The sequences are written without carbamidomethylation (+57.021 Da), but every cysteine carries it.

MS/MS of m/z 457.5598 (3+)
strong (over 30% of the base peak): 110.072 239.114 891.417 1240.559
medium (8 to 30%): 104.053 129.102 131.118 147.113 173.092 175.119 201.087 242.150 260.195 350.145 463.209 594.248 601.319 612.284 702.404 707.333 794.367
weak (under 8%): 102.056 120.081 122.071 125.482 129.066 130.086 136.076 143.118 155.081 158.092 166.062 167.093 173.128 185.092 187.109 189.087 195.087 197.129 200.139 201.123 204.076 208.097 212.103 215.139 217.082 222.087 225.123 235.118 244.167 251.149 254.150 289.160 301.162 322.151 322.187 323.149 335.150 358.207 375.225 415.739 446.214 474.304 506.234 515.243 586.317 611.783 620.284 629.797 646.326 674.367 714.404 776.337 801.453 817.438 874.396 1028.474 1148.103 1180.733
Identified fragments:
mz,ion
175.119,y1
335.150,y2
463.209,y3
594.248,y4
707.333,y5
794.367,y6
891.417,y7
446.214,y7++
1028.474,y8
242.150,b2
289.160,b5++
158.092,y1-NH3
874.396,y7-NH3
506.234,y8-NH3++
1240.559,y10-NH3
620.284,y10-H2O++
225.123,b2-NH3
646.326,b6-H2O
173.128,int. SI-CO
185.092,int. PS
201.123,int. SI
235.118,int. HP
239.114,int. TH
322.151,int. HPS
104.053,imm. M
110.072,imm. H
Candidate: LQTHPSIMQCR (prob. 0.99)
Modified residues: only the fixed ones | Molecular formula: C56H95N19O17S2 | Calculated mass: 1369.6595 Da | Error: -1.4 ppm | Intensity explained: 57% | Species: Drosophila melanogaster | Residues whose order the peaks leave open: L1-Q2

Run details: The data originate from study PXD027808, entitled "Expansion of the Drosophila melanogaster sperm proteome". Organism(s): Drosophila melanogaster. The sample: strain: w1118; material: sperm from seminal vesicles; time: 7 days old; medium: cornmeal medium. The protease used was trypsin. Measurements were performed with Q Exactive as the instrument.